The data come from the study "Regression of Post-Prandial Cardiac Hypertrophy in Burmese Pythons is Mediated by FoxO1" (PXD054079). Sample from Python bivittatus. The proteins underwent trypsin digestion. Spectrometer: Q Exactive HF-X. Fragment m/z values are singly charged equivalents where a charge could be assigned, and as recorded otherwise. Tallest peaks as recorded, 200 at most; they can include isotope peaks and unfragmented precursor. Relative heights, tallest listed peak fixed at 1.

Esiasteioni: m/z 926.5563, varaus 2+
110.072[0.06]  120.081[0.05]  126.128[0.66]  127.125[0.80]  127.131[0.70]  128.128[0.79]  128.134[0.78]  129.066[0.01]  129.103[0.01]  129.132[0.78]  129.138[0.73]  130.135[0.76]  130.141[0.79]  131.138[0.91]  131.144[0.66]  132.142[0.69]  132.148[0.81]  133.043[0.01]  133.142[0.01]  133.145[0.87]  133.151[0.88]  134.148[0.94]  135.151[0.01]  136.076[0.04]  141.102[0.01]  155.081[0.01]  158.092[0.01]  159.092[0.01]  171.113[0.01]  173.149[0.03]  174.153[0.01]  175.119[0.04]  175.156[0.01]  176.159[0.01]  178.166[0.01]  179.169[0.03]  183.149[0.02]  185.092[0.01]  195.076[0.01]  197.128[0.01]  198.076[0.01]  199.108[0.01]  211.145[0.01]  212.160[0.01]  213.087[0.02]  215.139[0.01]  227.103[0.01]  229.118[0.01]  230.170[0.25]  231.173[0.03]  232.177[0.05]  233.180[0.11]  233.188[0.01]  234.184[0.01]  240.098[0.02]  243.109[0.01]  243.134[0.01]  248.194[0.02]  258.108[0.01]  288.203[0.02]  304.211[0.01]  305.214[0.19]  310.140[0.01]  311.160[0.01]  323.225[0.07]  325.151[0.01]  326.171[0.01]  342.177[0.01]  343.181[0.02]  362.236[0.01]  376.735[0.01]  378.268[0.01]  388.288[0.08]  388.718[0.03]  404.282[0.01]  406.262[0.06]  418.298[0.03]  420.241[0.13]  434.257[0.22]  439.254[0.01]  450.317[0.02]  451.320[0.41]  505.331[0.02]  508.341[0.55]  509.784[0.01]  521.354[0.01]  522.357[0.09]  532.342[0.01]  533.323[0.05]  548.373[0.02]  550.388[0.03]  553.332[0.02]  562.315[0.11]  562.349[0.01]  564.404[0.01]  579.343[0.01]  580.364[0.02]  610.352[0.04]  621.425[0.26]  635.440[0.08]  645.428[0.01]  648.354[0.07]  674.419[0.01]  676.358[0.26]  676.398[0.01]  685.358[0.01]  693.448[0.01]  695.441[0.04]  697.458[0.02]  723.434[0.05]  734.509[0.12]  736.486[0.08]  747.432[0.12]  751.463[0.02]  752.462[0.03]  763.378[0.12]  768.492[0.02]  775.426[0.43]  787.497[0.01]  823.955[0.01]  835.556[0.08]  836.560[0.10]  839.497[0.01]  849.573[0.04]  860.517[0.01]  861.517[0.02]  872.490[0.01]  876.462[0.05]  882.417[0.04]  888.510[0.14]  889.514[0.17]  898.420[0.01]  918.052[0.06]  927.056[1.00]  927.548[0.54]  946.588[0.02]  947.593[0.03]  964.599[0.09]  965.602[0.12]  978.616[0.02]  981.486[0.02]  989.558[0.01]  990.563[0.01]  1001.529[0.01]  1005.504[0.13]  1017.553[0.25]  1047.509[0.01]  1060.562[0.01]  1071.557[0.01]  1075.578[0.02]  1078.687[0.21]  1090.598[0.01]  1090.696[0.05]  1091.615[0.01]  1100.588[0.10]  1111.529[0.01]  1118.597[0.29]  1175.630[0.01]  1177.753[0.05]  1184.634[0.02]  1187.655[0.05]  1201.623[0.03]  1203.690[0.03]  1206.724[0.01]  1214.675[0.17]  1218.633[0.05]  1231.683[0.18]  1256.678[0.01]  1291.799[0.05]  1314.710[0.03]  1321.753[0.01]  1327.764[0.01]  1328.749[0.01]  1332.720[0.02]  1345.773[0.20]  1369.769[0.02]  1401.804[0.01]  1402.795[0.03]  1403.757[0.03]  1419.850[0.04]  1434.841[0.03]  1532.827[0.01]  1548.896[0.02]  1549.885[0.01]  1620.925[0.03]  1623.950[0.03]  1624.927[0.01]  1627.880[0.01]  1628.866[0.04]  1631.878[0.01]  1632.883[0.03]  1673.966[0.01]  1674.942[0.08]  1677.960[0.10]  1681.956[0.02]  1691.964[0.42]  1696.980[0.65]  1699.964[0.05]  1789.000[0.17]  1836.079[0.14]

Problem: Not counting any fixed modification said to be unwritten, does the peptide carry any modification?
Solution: Yes, it is modified: a TMTpro tag on the N-terminus and a TMTpro tag on K11.

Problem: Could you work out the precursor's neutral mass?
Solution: In daltons, 1851.098, from (m/z − 1.00728) × 2.

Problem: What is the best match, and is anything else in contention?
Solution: [TMTpro]-EQNVIETLIGK[TMTpro]
Assignment confidence: 99%

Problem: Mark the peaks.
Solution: 126.13 is tag reporter | 127.13 is tag reporter | 127.13 is tag reporter | 128.13 is tag reporter | 128.13 is tag reporter | 129.13 is tag reporter | 129.14 is tag reporter | 130.14 is tag reporter | 130.14 is tag reporter | 131.14 is tag reporter | 131.14 is tag reporter | 132.14 is tag reporter | 132.15 is tag reporter | 133.14 is tag reporter | 133.15 is tag reporter | 133.15 is tag reporter | 134.15 is tag reporter | 135.15 is tag reporter | 171.11 is int(IG) | 197.13 is int(TL-18) | 215.14 is int(TL) | 243.11 is int(QN) | 243.13 is int(IE) | 305.21 is tag ion | 342.18 is int(QNV) | 406.26 is a1 | 434.26 is b1 | 451.32 is y1 | 508.34 is y2 | 562.32 is b2 | 580.36 is y8-17(2+) | 621.43 is y3 | 676.36 is b3 | 734.51 is y4 | 747.43 is a4 | 775.43 is b4 | 835.56 is y5 | 860.52 is a5 | 888.51 is b5 | 946.59 is y6-18 | 947.59 is y6-18 13C | 964.60 is y6 | 989.56 is a6 | 990.56 is a6 13C | 1017.55 is b6 | 1090.60 is a7 | 1100.59 is b7-18 | 1118.60 is b7 | 1203.69 is a8 | 1231.68 is b8

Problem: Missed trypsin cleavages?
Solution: None were missed.

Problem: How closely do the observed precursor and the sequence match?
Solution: Since the calculated m/z is 926.5554, the error works out to +1.0 ppm.

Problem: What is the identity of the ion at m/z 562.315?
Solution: The peak at m/z 562.315 is b2: the first 2 residues (EQ), charge 1+.